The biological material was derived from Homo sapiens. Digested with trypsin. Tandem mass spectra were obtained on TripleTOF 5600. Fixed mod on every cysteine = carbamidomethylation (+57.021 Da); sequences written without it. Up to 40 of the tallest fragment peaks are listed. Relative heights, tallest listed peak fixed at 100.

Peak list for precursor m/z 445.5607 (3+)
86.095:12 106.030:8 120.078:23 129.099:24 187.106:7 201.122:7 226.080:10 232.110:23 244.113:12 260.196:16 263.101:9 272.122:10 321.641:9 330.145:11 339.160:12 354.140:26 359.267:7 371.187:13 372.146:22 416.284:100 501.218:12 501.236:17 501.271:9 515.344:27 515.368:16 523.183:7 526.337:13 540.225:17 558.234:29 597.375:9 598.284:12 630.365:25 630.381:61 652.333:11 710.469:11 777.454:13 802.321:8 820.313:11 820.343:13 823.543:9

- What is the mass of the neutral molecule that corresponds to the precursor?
  Subtract 1.00728 from the m/z and multiply the result by 3: 1333.660 Da.

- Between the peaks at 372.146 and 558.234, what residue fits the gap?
  The gap equals 186.088 and corresponds to tryptophan (W), which has a residue mass of 186.079.

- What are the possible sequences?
  ENQWFDVGVIK, probability 99%

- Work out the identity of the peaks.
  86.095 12 L/I immonium
106.030 8 n/a
120.078 23 F immonium
129.099 24 n/a
187.106 7 n/a
201.122 7 n/a
226.080 10 b2-H2O
232.110 23 n/a
244.113 12 n/a
260.196 16 y2
263.101 9 int. FD
272.122 10 int. DVG
321.641 9 n/a
330.145 11 n/a
339.160 12 n/a
354.140 26 b3-H2O
359.267 7 y3
371.187 13 n/a
372.146 22 b3
416.284 100 y4
501.218 12 n/a
501.236 17 n/a
501.271 9 n/a
515.344 27 n/a
515.368 16 n/a
523.183 7 n/a
526.337 13 n/a
540.225 17 b4-H2O
558.234 29 b4
597.375 9 n/a
598.284 12 n/a
630.365 25 n/a
630.381 61 y6
652.333 11 n/a
710.469 11 n/a
777.454 13 y7
802.321 8 b6-H2O
820.313 11 b6
820.343 13 n/a
823.543 9 n/a